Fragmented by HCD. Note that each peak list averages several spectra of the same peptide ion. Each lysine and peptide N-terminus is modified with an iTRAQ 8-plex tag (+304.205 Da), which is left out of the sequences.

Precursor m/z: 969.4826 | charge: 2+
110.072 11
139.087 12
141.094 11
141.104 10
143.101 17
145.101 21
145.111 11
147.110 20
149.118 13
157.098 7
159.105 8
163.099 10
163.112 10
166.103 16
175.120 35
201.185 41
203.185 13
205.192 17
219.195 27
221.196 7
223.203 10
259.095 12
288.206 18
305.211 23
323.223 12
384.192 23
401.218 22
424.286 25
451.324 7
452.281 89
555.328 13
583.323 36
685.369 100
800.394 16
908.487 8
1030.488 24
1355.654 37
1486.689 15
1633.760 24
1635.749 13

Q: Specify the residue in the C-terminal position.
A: The residue is arginine (R).

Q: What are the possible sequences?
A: {"FMPLDTEN[Deamidated]GQVPER": "99%"}

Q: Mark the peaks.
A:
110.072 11 ?
139.087 12 ?
141.094 11 ?
141.104 10 ?
143.101 17 ?
145.101 21 ?
145.111 11 ?
147.110 20 ?
149.118 13 ?
157.098 7 ?
159.105 8 ?
163.099 10 ?
163.112 10 ?
166.103 16 ?
175.120 35 y1
201.185 41 ?
203.185 13 ?
205.192 17 ?
219.195 27 ?
221.196 7 ?
223.203 10 ?
259.095 12 ?
288.206 18 ?
305.211 23 whole tag
323.223 12 ?
384.192 23 y3-17
401.218 22 y3
424.286 25 a1
451.324 7 ?
452.281 89 b1
555.328 13 a2
583.323 36 b2
685.369 100 y6
800.394 16 y7
908.487 8 b5
1030.488 24 y9
1355.654 37 y12
1486.689 15 y13
1633.760 24 ?
1635.749 13 ?

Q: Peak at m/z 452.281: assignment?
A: What appears at m/z 452.281 is b1, namely the first residue (F), charge 1+.

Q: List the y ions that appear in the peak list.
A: y1, y3, y6, y7, y9, y12 and y13.

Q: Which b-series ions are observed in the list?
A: b1, b2 and b5.

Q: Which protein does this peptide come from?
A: Cell division protein ZapD (zapD, P36680), residues 226 to 239.